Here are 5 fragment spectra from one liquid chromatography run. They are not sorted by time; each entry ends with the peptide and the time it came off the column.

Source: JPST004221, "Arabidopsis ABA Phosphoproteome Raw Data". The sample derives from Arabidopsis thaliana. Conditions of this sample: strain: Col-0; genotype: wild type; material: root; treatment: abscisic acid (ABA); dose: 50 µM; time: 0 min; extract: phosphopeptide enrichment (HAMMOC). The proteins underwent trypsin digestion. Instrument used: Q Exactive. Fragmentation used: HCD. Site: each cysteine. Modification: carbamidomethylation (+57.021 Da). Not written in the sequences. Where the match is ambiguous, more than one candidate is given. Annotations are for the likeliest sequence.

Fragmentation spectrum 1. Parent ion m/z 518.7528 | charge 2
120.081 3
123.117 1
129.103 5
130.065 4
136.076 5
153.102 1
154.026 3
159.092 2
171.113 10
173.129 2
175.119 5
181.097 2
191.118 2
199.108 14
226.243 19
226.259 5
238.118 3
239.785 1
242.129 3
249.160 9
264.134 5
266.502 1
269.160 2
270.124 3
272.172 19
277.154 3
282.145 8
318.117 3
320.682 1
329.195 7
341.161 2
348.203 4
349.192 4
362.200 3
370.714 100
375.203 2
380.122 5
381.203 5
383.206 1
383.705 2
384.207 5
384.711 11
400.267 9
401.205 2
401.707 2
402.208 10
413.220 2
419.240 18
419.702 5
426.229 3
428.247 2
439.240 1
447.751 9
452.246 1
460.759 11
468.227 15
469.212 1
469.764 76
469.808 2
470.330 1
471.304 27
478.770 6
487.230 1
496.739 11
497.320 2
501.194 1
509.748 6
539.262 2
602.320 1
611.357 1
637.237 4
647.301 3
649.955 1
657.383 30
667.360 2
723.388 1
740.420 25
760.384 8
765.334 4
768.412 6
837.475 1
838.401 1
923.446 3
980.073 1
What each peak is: 159.092 = imm. W, 171.113 = a2, 175.119 = y1, 181.097 = b2-H2O, 199.108 = b2, 272.172 = y2, 282.145 = b3-H3PO4, 320.682 = y5-NH3²⁺, 329.195 = y5²⁺, 370.714 = y6-H3PO4²⁺, 380.122 = b3, 400.267 = y3, 419.240 = y7-H3PO4²⁺, 419.702 = y6²⁺, 468.227 = y7²⁺, 469.764 = precursor-H3PO4²⁺, 471.304 = y4, 509.748 = precursor-H2O²⁺, 539.262 = b5-H3PO4, 637.237 = b5, 657.383 = y5, 667.360 = b6-H3PO4, 740.420 = y6-H3PO4, 765.334 = b6, 837.475 = y7-H3PO4, 838.401 = y6
Putative peptide: TPT(ph)WAKPR (confidence 99%)
Eluted at 30.8 min

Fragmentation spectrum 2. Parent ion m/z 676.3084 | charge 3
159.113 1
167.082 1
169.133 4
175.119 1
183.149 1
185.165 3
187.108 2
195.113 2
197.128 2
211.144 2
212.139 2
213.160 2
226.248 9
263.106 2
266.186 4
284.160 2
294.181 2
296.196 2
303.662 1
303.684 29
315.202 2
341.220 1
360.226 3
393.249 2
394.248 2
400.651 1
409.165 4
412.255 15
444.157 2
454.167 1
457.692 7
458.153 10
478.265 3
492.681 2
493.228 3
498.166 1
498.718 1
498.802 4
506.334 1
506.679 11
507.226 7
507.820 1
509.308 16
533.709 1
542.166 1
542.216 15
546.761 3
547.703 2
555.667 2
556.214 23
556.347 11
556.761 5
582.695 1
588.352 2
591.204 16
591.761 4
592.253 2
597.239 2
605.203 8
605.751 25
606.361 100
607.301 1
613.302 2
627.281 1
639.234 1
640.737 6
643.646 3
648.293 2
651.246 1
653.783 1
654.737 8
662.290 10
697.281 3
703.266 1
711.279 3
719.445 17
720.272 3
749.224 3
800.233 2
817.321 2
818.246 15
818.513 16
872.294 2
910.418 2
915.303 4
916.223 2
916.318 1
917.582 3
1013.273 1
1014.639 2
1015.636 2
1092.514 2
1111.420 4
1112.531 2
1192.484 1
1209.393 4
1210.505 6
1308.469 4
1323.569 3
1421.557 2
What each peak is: 169.133 = int(PV-CO), 183.149 = int(IP-CO), 185.165 = int(VI-CO), 195.113 = int(PP), 197.128 = int(PV), 211.144 = int(IP), 213.160 = int(VI), 294.181 = int(PPV), 296.196 = int(PVV), 303.684 = y6²⁺, 315.202 = y3, 360.226 = y7²⁺, 393.249 = int(PPVV), 412.255 = y4, 454.167 = b5, 458.153 = b9-H3PO4²⁺, 506.334 = int(PPVVI), 506.679 = b10-H3PO4²⁺, 507.820 = y10²⁺, 509.308 = y5, 555.667 = b10²⁺, 556.214 = b11-H3PO4²⁺, 556.347 = y11²⁺, 605.203 = b11²⁺, 605.751 = b12-H3PO4²⁺, 606.361 = y6, 643.646 = precursor-H3PO4³⁺, 651.246 = b7-H3PO4, 654.737 = b12²⁺, 662.290 = b13-H3PO4²⁺, 711.279 = b13²⁺, 719.445 = y7, 749.224 = b7, 818.246 = b8-H3PO4, 818.513 = y8, 915.303 = b9-H3PO4, 916.223 = b8, 917.582 = y9, 1013.273 = b9, 1014.639 = y10, 1015.636 = y10 isotope, 1111.420 = b11-H3PO4, 1209.393 = b11, 1308.469 = b12, 1323.569 = b13-H3PO4, 1421.557 = b13
Putative peptide: GGDSHS(ph)QS(ph)PPVVIPPPPAK (confidence 90%); else GGDS(ph)HSQS(ph)PPVVIPPPPAK (confidence 10%)
Same sequence; the site is what is uncertain.
Eluted at 70.5 min

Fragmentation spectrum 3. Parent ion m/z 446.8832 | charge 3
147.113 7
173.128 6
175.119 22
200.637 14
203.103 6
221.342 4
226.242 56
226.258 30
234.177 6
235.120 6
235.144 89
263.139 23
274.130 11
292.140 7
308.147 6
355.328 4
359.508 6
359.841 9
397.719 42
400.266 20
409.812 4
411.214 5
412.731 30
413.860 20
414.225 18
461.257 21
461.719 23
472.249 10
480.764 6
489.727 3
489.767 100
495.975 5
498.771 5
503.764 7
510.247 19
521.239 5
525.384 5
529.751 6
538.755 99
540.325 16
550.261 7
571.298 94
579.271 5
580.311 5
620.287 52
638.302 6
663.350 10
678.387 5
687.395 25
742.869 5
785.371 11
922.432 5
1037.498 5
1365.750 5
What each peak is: 175.119 = y1, 200.637 = y3²⁺, 235.120 = int(PH), 235.144 = a2, 263.139 = b2, 292.140 = int(GPH), 359.508 = y9³⁺, 400.266 = y3, 412.731 = y7-H3PO4²⁺, 413.860 = y10³⁺, 414.225 = precursor-H3PO4³⁺, 461.257 = y8-H3PO4²⁺, 461.719 = y7²⁺, 489.767 = y9-H3PO4²⁺, 510.247 = y8²⁺, 529.751 = y9-H2O²⁺, 538.755 = y9²⁺, 540.325 = y5-H3PO4, 571.298 = y10-H3PO4²⁺, 620.287 = y10²⁺, 638.302 = y5, 687.395 = y6-H3PO4, 785.371 = y6, 922.432 = y7
Putative peptide: VYGPHFAS(ph)PKR (confidence 99%)
Eluted at 34.8 min

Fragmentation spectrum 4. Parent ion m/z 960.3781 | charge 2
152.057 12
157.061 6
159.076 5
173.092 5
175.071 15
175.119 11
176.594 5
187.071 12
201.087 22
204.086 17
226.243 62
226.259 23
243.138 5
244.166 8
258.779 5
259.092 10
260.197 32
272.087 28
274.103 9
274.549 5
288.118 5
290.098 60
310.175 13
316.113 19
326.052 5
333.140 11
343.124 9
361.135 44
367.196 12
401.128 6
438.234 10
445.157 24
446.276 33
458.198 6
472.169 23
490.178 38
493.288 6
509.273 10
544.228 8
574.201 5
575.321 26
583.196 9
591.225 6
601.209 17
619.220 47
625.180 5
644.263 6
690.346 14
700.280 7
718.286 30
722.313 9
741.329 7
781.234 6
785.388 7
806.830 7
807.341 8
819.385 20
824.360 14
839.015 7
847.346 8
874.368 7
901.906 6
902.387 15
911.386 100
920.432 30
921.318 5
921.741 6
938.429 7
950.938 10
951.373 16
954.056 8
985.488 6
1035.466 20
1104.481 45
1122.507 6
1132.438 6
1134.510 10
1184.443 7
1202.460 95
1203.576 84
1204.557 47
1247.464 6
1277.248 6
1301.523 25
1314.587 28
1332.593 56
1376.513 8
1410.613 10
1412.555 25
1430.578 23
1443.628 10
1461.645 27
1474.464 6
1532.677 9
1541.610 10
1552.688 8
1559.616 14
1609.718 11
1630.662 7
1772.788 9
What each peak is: 157.061 = b2-H2O, 159.076 = int(DA-CO), 173.092 = int(AE-CO), 175.071 = b2, 187.071 = int(DA), 201.087 = int(AE), 259.092 = int(EE), 260.197 = y2, 272.087 = b3-H2O, 274.103 = int(SDA), 290.098 = b3, 316.113 = int(DAE), 333.140 = a4, 343.124 = b4-H2O, 361.135 = b4, 445.157 = int(DAEE), 446.276 = y3, 472.169 = b5-H2O, 490.178 = b5, 575.321 = y4, 591.225 = a6, 601.209 = b6-H2O, 619.220 = b6, 690.346 = y5, 700.280 = b7-H2O, 718.286 = b7, 806.830 = y13-H2O²⁺, 819.385 = y6, 824.360 = y14-H3PO4²⁺, 911.386 = precursor-H3PO4²⁺, 920.432 = y7, 951.373 = precursor-H2O²⁺, 1035.466 = y8, 1104.481 = y9-H3PO4, 1132.438 = b11-H3PO4, 1184.443 = y9-H2O, 1202.460 = y9, 1247.464 = b12-H3PO4, 1301.523 = y10, 1332.593 = y11-H3PO4, 1412.555 = y11-H2O, 1430.578 = y11, 1461.645 = y12-H3PO4, 1474.464 = b13, 1532.677 = y13-H3PO4, 1541.610 = y12-H2O, 1559.616 = y12, 1630.662 = y13
Putative peptide: SSDAEEVS(ph)DTEDEWLK (confidence 99%)
Eluted at 78.5 min

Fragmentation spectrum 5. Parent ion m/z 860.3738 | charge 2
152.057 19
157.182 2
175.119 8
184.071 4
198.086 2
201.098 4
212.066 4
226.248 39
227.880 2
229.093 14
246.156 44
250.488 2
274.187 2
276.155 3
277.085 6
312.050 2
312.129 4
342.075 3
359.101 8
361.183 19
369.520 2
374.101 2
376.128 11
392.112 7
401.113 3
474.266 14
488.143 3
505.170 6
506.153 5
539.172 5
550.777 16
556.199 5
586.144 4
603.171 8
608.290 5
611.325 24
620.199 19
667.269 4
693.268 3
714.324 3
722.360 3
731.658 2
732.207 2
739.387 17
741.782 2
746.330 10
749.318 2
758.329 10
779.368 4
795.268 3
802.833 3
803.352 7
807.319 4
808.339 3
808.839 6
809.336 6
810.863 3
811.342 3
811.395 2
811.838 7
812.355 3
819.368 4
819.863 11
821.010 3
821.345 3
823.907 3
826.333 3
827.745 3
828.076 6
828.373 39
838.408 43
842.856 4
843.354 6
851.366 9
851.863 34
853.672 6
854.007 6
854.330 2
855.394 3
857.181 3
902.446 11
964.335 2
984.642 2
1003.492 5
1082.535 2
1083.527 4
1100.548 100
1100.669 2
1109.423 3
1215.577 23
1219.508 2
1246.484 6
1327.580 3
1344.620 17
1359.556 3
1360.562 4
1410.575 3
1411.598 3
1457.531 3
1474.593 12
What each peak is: 175.119 = y1, 201.098 = a2, 212.066 = b2-NH3, 229.093 = b2, 246.156 = y2, 277.085 = int(M(ox)E), 312.129 = b3-CH4SO, 359.101 = b3-NH3, 361.183 = y3, 374.101 = int(M(ox)ED-H2O), 376.128 = b3, 392.112 = int(M(ox)ED), 474.266 = y4, 488.143 = b4-NH3, 505.170 = b4, 506.153 = int(NM(ox)ED), 550.777 = y9²⁺, 556.199 = b5-CH4SO, 603.171 = b5-NH3, 608.290 = y10²⁺, 611.325 = y5, 620.199 = b5, 722.360 = y6-NH3, 739.387 = y6, 746.330 = y12²⁺, 803.352 = y13²⁺, 828.373 = precursor-CH4SO²⁺, 851.366 = precursor-H2O²⁺, 851.863 = precursor-NH3²⁺, 902.446 = y7, 964.335 = b8-NH3, 1003.492 = y8, 1082.535 = y9-H2O, 1083.527 = y9-NH3, 1100.548 = y9, 1109.423 = b9, 1215.577 = y10, 1246.484 = b10, 1327.580 = y11-NH3, 1344.620 = y11, 1359.556 = b11, 1360.562 = b11 isotope, 1474.593 = b12
Putative peptide: NNM(ox)EDPTYQHIDAR (confidence 99%)
Eluted at 30.6 min